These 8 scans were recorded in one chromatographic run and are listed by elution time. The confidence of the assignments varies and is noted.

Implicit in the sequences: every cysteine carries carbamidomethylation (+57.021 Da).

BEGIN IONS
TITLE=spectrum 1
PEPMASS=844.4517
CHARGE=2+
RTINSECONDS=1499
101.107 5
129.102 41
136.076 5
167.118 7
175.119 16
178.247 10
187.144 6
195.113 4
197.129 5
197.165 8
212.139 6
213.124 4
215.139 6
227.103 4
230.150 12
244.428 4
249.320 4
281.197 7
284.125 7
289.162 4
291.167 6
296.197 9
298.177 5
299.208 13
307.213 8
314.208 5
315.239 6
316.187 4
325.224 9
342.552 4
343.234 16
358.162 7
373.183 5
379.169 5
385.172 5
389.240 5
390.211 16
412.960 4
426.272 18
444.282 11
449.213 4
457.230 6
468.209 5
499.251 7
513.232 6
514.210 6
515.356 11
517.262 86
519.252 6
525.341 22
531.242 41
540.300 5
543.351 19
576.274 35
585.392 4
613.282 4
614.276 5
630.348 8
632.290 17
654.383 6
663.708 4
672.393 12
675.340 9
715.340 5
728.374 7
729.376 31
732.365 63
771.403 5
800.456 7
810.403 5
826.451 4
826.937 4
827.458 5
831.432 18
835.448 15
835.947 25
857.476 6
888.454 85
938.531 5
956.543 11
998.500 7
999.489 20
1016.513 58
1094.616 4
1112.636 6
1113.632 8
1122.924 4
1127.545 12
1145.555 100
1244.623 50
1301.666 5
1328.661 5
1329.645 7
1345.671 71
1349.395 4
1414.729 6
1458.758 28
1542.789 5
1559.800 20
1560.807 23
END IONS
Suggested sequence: KTITVEQGVGVGETNR (confidence 0.99)
Explained intensity: 68%; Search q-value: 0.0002; Precursor neutral mass: 1686.889 Da
Labelled peaks: 101.11 (a1) | 175.12 (y1) | 187.14 (internal-TI-CO) | 197.13 (internal-TI-H2O) | 212.14 (b2-H2O) | 213.12 (b2-NH3) | 215.14 (internal-TI) | 230.15 (b2) | 289.16 (y2) | 296.20 (internal-ITV-H2O) | 298.18 (internal-TIT-H2O) | 314.21 (internal-ITV) | 315.24 (a3) | 316.19 (internal-TIT) | 325.22 (b3-H2O) | 343.23 (b3) | 373.18 (y3-NH3) | 390.21 (y3) | 426.27 (b4-H2O) | 444.28 (b4) | 515.36 (a5) | 519.25 (y4) | 525.34 (b5-H2O) | 543.35 (b5) | 576.27 (y5) | 654.38 (b6-H2O) | 672.39 (b6) | 675.34 (y6) | 715.34 (y7-NH3) | 732.37 (y7) | 771.40 (y15-H2O++) | 800.46 (b7) | 831.43 (y8) | 835.45 (precursor-H2O++) | 835.95 (precursor-NH3++) | 857.48 (b8) | 888.45 (y9) | 938.53 (b9-H2O) | 956.54 (b9) | 998.50 (y10-H2O) | 999.49 (y10-NH3) | 1016.51 (y10) | 1094.62 (b11-H2O) | 1112.64 (b11) | 1113.63 (b11 isotope) | 1127.55 (y11-H2O) | 1145.56 (y11) | 1244.62 (y12) | 1345.67 (y13) | 1458.76 (y14) | 1542.79 (y15-NH3) | 1559.80 (y15) | 1560.81 (y15 isotope)

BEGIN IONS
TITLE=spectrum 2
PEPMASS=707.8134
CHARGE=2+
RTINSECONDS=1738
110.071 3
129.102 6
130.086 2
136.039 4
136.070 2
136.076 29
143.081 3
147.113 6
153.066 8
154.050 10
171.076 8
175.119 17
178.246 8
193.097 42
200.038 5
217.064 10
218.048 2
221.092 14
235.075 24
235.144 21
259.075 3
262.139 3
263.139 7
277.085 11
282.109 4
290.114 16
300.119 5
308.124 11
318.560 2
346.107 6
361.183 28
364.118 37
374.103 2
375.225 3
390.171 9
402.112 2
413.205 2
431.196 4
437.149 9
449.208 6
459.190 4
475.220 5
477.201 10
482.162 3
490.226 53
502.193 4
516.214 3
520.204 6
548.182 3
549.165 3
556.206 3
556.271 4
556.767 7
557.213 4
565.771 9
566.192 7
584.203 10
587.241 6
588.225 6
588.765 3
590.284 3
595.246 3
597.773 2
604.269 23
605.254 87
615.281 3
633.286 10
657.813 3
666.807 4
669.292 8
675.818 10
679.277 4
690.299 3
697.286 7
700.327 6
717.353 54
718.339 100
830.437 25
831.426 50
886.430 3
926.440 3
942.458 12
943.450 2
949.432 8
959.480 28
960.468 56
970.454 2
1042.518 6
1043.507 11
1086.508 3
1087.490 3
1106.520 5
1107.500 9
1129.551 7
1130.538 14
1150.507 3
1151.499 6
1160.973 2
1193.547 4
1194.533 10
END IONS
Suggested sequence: GYSM[Oxidation]EIIN[Deamidated]EGER (confidence 0.99)
Explained intensity: 67%; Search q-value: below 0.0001; Precursor neutral mass: 1413.612 Da
Labelled peaks: 136.08 (immonium Y) | 175.12 (y1) | 193.10 (a2) | 217.06 (internal-SM[Oxidation]-H2O) | 221.09 (b2) | 235.08 (internal-SM[Oxidation]) | 259.08 (internal-M[Oxidation]E-H2O) | 277.09 (internal-M[Oxidation]E) | 290.11 (b3-H2O) | 308.12 (b3) | 346.11 (internal-SM[Oxidation]E-H2O) | 361.18 (y3) | 364.12 (internal-SM[Oxidation]E) | 390.17 (internal-M[Oxidation]EI) | 437.15 (b4-H2O) | 477.20 (internal-SM[Oxidation]EI) | 490.23 (y4) | 520.20 (b5-CH4SO) | 556.21 (a5) | 565.77 (y10-CH4SO++) | 566.19 (b5-H2O) | 584.20 (b5) | 587.24 (y5-H2O) | 588.23 (y5-NH3) | 588.77 (y10-H2O++) | 597.77 (y10++) | 605.25 (y5) | 633.29 (b6-CH4SO) | 669.29 (a6) | 675.82 (precursor-CH4SO++) | 679.28 (b6-H2O) | 697.29 (b6) | 700.33 (y6-H2O) | 718.34 (y6) | 831.43 (y7) | 942.46 (y8-H2O) | 960.47 (y8) | 1043.51 (y9-CH4SO) | 1107.50 (y9) | 1130.54 (y10-CH4SO) | 1194.53 (y10)

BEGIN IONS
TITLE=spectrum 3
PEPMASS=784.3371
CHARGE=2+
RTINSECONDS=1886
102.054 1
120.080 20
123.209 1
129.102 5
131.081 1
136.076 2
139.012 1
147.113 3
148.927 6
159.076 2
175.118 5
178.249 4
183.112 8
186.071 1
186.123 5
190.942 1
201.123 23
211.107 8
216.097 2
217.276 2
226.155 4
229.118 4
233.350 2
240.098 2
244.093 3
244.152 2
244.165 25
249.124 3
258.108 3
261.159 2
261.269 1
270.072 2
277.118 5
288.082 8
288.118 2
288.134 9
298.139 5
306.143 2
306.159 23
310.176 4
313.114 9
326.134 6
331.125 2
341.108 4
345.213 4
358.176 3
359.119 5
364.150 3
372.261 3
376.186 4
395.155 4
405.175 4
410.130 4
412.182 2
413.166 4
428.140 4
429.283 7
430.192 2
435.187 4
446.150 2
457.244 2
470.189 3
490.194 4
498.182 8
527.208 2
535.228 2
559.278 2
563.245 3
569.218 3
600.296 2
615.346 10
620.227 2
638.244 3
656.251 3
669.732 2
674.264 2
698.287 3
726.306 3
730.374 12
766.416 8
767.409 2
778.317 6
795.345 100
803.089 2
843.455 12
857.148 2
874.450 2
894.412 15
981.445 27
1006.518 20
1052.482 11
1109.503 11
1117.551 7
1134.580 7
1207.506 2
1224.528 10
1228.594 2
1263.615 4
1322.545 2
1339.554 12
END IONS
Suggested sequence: EVDN[Deamidated]GASVPYNDMR (confidence 0.99)
Explained intensity: 51%; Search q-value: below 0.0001; Precursor neutral mass: 1566.660 Da
Labelled peaks: 102.05 (a1) | 131.08 (internal-AS-CO) | 136.08 (immonium Y) | 159.08 (internal-AS) | 175.12 (y1) | 201.12 (a2) | 211.11 (b2-H2O) | 216.10 (internal-GAS) | 229.12 (b2) | 244.09 (internal-N[Deamidated]GA) | 288.08 (internal-DN[Deamidated]G) | 306.16 (y2) | 326.13 (b3-H2O) | 331.13 (internal-N[Deamidated]GAS) | 359.12 (internal-DN[Deamidated]GA) | 490.19 (internal-PYND) | 498.18 (b5-H2O) | 535.23 (y4) | 569.22 (b6-H2O) | 656.25 (b7-H2O) | 674.26 (b7) | 698.29 (y5) | 778.32 (y6-NH3) | 795.35 (y6) | 894.41 (y7) | 981.45 (y8) | 1052.48 (y9) | 1109.50 (y10) | 1207.51 (y11-NH3) | 1224.53 (y11) | 1339.55 (y12)

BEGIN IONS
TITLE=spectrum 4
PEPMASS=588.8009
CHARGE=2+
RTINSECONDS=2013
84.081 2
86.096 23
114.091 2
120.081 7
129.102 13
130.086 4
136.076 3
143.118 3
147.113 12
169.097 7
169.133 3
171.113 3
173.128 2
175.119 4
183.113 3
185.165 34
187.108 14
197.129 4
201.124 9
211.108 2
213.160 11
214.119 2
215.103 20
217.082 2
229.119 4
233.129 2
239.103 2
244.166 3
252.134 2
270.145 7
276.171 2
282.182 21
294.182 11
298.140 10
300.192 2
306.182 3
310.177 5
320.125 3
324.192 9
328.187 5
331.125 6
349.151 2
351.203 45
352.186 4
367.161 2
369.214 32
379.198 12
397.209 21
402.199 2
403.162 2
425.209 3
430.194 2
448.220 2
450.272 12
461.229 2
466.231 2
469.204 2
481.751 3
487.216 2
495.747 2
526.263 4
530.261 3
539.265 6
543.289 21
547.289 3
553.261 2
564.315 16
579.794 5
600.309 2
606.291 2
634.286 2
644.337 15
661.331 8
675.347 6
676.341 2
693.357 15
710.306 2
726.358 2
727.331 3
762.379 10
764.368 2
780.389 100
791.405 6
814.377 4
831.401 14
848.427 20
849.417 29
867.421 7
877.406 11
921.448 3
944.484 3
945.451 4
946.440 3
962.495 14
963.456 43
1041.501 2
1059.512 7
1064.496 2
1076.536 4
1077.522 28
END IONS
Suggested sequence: VDLS[Dehydrated]SENVGFK (confidence 0.90)
Explained intensity: 64%; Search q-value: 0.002; Precursor neutral mass: 1175.587 Da
Labelled peaks: 84.08 (immonium K-NH3) | 86.10 (immonium L/I) | 120.08 (immonium F) | 129.10 (y1-H2O) | 130.09 (y1-NH3) | 147.11 (y1) | 183.11 (internal-LS[Dehydrated]) | 187.11 (a2) | 201.12 (internal-DL-CO) | 214.12 (internal-NV) | 215.10 (b2) | 217.08 (internal-SE) | 229.12 (internal-DL) | 252.13 (internal-LS[Dehydrated]S-H2O) | 270.15 (internal-LS[Dehydrated]S) | 276.17 (y2-H2O) | 294.18 (y2) | 298.14 (internal-DLS[Dehydrated]) | 300.19 (a3) | 310.18 (b3-H2O) | 328.19 (b3) | 331.13 (internal-SEN) | 351.20 (y3) | 369.21 (a4) | 379.20 (b4-H2O) | 397.21 (b4) | 425.21 (y8++) | 430.19 (internal-SENV) | 450.27 (y4) | 466.23 (b5-H2O) | 481.75 (y9++) | 530.26 (y10-H2O++) | 539.27 (y10++) | 547.29 (y5-NH3) | 564.32 (y5) | 579.79 (precursor-H2O++) | 675.35 (y6-H2O) | 693.36 (y6) | 710.31 (b7-NH3) | 727.33 (b7) | 762.38 (y7-H2O) | 780.39 (y7) | 831.40 (y8-H2O) | 849.42 (y8) | 944.48 (y9-H2O) | 962.50 (y9) | 1059.51 (y10-H2O) | 1077.52 (y10)

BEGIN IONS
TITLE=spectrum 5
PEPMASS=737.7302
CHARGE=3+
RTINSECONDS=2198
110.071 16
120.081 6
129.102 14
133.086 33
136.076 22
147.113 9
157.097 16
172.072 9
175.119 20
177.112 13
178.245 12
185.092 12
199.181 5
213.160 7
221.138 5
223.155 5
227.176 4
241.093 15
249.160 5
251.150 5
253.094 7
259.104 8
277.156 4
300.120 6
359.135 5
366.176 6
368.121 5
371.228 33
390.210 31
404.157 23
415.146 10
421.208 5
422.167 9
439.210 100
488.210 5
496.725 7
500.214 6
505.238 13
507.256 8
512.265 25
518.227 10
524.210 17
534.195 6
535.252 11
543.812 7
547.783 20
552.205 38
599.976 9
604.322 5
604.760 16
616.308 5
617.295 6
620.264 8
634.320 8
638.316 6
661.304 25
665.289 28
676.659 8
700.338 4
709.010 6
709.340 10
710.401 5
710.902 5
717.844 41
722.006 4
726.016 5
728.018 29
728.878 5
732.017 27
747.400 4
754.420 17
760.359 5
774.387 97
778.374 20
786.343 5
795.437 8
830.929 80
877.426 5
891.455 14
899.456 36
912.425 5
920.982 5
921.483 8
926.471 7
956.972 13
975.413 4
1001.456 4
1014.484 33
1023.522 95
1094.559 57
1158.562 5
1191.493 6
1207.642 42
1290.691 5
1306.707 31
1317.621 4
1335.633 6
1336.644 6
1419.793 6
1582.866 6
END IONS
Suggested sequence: IEKNGSYIVIAPGDHELTVR (confidence 0.99)
Explained intensity: 30%; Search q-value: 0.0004; From protein: Fimbrillin family protein (CTM59_01955, A0A2M8TLU9); Protein positions: 243-262; Protein's organism: Prevotella intermedia; Precursor neutral mass: 2210.169 Da
Labelled peaks: 110.07 (immonium H) | 136.08 (immonium Y) | 175.12 (y1) | 177.11 (b3-H2O++) | 241.09 (internal-NGS-H2O) | 259.10 (internal-NGS) | 371.23 (b3) | 421.21 (internal-GSYI) | 422.17 (internal-NGSY) | 512.27 (y9++) | 547.78 (y10++) | 604.32 (y11++) | 710.40 (y13++) | 710.90 (y13++ isotope) | 754.42 (y6) | 920.98 (y17++) | 921.48 (y17++ isotope) | 926.47 (y8) | 1023.52 (y9) | 1094.56 (y10) | 1207.64 (y11) | 1306.71 (y12) | 1419.79 (y13) | 1582.87 (y14)

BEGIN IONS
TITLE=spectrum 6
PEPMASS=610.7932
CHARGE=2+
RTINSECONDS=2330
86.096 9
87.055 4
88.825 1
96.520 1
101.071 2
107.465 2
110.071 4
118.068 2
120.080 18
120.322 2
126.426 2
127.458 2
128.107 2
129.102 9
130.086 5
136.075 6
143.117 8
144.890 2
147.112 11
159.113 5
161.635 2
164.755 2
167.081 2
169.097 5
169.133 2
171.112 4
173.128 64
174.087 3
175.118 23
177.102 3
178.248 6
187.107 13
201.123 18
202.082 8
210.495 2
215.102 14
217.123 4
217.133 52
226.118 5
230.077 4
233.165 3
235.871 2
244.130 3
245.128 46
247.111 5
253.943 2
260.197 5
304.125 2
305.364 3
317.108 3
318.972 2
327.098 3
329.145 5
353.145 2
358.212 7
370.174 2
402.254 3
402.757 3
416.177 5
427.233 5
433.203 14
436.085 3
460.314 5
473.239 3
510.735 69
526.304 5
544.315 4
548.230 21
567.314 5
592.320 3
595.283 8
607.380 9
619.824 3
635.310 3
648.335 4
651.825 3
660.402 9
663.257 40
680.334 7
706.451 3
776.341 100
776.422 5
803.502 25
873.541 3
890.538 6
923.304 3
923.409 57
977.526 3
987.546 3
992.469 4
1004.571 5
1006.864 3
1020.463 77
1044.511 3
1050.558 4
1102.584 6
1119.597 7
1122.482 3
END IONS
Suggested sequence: TVPFIDDE[Methyl]DR (confidence 0.70) / TVPFIDDED[Methyl]R (confidence 0.20)
The peaks do not settle the modification site.
From protein: DNA-directed RNA polymerase subunit beta' (rpoC, A0A2G9IHY2); Protein positions: 976-985; Protein's organism: Prevotella intermedia; Precursor neutral mass: 1219.572 Da
Labelled peaks for the leading candidate: 86.10 (immonium L/I) | 120.08 (immonium F) | 173.13 (a2) | 175.12 (y1) | 201.12 (b2) | 217.13 (internal-PF-CO) | 245.13 (internal-PF) | 358.21 (internal-PFI) | 416.18 (y3-NH3) | 427.23 (b4-H2O) | 433.20 (y3) | 473.24 (internal-PFID) | 510.74 (y8++) | 548.23 (y4) | 663.26 (y5) | 776.34 (y6) | 923.41 (y7) | 1020.46 (y8)

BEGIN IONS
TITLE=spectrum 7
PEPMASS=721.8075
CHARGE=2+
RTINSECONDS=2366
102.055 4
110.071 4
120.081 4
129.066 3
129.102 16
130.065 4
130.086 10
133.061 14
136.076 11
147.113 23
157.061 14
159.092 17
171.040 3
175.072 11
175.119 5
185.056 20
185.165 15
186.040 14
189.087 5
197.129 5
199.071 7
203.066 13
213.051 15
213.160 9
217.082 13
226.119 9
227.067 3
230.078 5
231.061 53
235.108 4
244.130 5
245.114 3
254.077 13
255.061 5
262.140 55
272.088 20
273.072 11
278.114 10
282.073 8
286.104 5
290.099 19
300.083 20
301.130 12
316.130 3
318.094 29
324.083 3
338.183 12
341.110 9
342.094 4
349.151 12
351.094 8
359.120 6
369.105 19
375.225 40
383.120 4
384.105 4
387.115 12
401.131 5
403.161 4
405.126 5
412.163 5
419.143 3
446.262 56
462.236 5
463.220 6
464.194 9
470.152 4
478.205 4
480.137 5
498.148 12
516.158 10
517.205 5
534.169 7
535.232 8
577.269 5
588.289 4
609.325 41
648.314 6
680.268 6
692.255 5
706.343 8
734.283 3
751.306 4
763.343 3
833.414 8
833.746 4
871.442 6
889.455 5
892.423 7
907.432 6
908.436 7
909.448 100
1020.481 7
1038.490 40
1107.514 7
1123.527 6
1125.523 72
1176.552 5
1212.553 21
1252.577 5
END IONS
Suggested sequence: DN[Deamidated]SSEWNYALDK (confidence 0.98)
Explained intensity: 70%; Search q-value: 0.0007; Precursor neutral mass: 1441.600 Da
Labelled peaks: 102.06 (immonium E) | 129.10 (y1-H2O) | 130.09 (y1-NH3) | 136.08 (immonium Y) | 147.11 (y1) | 157.06 (internal-SS-H2O) | 159.09 (immonium W) | 175.07 (internal-SS) | 189.09 (internal-SE-CO) | 199.07 (internal-SE-H2O) | 203.07 (a2) | 213.05 (b2-H2O) | 217.08 (internal-SE) | 231.06 (b2) | 235.11 (internal-YA) | 244.13 (y2-H2O) | 245.11 (y2-NH3) | 262.14 (y2) | 278.11 (internal-NY) | 290.10 (a3) | 300.08 (b3-H2O) | 301.13 (internal-WN) | 316.13 (internal-EW) | 318.09 (b3) | 349.15 (internal-NYA) | 375.23 (y3) | 387.12 (b4-H2O) | 403.16 (internal-SEW) | 405.13 (b4) | 419.14 (internal-N[Deamidated]SSE) | 446.26 (y4) | 462.24 (internal-NYAL) | 463.22 (internal-YALD) | 464.19 (internal-WNY) | 516.16 (b5-H2O) | 517.21 (internal-SEWN) | 534.17 (b5) | 535.23 (internal-WNYA) | 609.33 (y5) | 706.34 (y6-NH3) | 892.42 (y7-NH3) | 909.45 (y7) | 1020.48 (y8-H2O) | 1038.49 (y8) | 1107.51 (y9-H2O) | 1125.52 (y9) | 1212.55 (y10)

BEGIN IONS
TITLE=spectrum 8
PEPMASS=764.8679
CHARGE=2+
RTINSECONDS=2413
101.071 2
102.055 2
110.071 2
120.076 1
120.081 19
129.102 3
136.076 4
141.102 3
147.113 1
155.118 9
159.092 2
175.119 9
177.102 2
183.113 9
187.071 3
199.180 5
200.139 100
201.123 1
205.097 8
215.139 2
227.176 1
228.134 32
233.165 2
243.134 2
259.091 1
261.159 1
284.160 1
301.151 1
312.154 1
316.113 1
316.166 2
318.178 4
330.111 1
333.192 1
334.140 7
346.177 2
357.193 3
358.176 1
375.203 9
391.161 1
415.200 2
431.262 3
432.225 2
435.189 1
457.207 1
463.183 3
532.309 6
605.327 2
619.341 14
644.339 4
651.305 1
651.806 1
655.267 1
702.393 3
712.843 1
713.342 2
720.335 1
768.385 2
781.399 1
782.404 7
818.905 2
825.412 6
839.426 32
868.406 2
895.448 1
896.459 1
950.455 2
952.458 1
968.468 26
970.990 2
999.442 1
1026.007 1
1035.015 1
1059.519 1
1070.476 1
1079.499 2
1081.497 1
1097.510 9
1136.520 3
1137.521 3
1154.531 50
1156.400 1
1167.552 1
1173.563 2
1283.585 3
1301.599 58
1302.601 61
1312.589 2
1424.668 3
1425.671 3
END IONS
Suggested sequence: NIFGEEGYSTIE[Methyl]R (confidence 0.90)
Explained intensity: 83%; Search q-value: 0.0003; Precursor neutral mass: 1527.721 Da
Labelled peaks: 102.06 (immonium E) | 120.08 (immonium F) | 136.08 (immonium Y) | 175.12 (y1) | 177.10 (internal-FG-CO) | 187.07 (internal-GE) | 200.14 (a2) | 205.10 (internal-FG) | 215.14 (internal-TI) | 228.13 (b2) | 233.17 (internal-IF-CO) | 259.09 (internal-EE) | 261.16 (internal-IF) | 301.15 (y2-NH3) | 316.11 (internal-GEE) | 318.18 (y2) | 334.14 (internal-FGE) | 357.19 (b3-H2O) | 358.18 (b3-NH3) | 375.20 (b3) | 415.20 (b4-NH3) | 431.26 (y3) | 432.23 (b4) | 463.18 (internal-FGEE) | 532.31 (y4) | 619.34 (y5) | 651.31 (y11++) | 651.81 (y11++ isotope) | 782.40 (y6) | 839.43 (y7) | 950.46 (y8-H2O) | 968.47 (y8) | 1079.50 (y9-H2O) | 1097.51 (y9) | 1136.52 (y10-H2O) | 1137.52 (y10-H2O isotope) | 1154.53 (y10) | 1283.59 (y11-H2O) | 1301.60 (y11) | 1302.60 (y11 isotope)

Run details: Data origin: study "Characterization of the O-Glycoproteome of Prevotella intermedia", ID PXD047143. Sampled organism(s): Prevotella intermedia ATCC 25611 = DSM 20706. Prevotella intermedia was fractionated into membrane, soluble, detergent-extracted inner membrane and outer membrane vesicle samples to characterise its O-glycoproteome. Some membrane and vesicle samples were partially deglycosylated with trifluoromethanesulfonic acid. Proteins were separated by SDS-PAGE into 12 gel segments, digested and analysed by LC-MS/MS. Recorded for this sample: strain: ATCC 25611. Protease for the digest: trypsin. The data come from Orbitrap Fusion Lumos.